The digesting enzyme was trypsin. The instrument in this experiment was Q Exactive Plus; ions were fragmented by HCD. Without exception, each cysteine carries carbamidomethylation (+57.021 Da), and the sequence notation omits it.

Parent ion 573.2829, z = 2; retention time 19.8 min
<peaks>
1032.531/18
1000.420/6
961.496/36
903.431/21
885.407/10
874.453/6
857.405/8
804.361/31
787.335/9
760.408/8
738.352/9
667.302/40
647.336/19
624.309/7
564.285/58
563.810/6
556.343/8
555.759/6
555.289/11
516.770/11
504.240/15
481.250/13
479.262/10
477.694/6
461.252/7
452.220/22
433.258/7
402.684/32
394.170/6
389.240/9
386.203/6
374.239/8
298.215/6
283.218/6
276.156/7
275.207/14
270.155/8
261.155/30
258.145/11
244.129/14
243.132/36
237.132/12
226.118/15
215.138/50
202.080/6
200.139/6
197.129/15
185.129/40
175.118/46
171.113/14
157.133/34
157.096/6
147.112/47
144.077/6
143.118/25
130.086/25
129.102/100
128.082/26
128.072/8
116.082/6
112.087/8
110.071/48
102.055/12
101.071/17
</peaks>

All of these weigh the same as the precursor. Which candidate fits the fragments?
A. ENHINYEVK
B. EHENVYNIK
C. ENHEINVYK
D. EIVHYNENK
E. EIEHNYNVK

Result: D, EIVHYNENK. Matched b and y fragment ions: 1 for A, 2 for B, 1 for C, 11 for D and 4 for E.

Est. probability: 99%
Fragment annotation:
mz,ion
147.112,y1
261.155,y2
504.240,y4
667.302,y5
804.361,y6
402.684,y6²⁺
903.431,y7
452.220,y7²⁺
243.132,b2
479.262,b4
885.407,b7
129.102,y1-H2O
130.086,y1-NH3
244.129,y2-NH3
787.335,y6-NH3
394.170,y6-NH3²⁺
461.252,b4-H2O
624.309,b5-H2O
738.352,b6-H2O
102.055,a1
215.138,a2
237.132,int(VH)
110.071,imm H